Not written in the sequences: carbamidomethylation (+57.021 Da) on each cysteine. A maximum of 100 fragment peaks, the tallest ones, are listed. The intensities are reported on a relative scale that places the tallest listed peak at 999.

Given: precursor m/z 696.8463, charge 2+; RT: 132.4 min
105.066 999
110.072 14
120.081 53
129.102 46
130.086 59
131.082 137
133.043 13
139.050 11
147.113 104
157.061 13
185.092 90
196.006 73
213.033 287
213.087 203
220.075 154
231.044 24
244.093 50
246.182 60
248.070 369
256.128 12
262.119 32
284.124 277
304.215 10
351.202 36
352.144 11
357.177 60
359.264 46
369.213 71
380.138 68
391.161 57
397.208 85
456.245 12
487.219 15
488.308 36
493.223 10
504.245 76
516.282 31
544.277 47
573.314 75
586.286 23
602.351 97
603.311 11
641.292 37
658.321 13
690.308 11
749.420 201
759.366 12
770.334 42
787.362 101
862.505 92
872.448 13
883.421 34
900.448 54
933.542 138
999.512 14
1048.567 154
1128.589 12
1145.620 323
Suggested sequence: SCPDALFNELVK
Reliability: 99%
Other candidates: nothing close
Chemical formula: C61H97N15O20S; Monoisotopic mass: 1391.6755 Da; Precursor mass error: +1.8 ppm; Share of listed intensity explained: 51%; Cleavages seen: 10 of 11; Protein: Syntaxin-binding protein 1 (STXBP1, P61764); Position in protein: 109-120; Taxon: Homo sapiens; Neutral mass: 1391.678 Da; Peptide ends: one end was not made by the enzyme; Order taken from the database: S1-C2
Ion assignments:
ion	m/z
imm F	120.081
y1-H2O	129.102
y1-NH3	130.086
imm C(cam)	133.043
y1	147.113
a2	220.075
y2	246.182
b2	248.070
PDA internal	284.124
NEL internal	357.177
y3	359.264
FNE internal	391.161
PDAL internal	397.208
NELV internal	456.245
y4	488.308
LFNE internal	504.245
PDALF internal	544.277
y10++	573.314
y5	602.351
PDALFN internal	658.321
y6	749.420
y7	862.505
y8	933.542
y9	1048.567
y10-NH3	1128.589
y10	1145.620

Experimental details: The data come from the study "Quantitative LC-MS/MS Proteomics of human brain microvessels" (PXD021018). Sample origin: Homo sapiens. For digestion, trypsin was used. The spectra come from Q Exactive HF, and fragmentation was by HCD.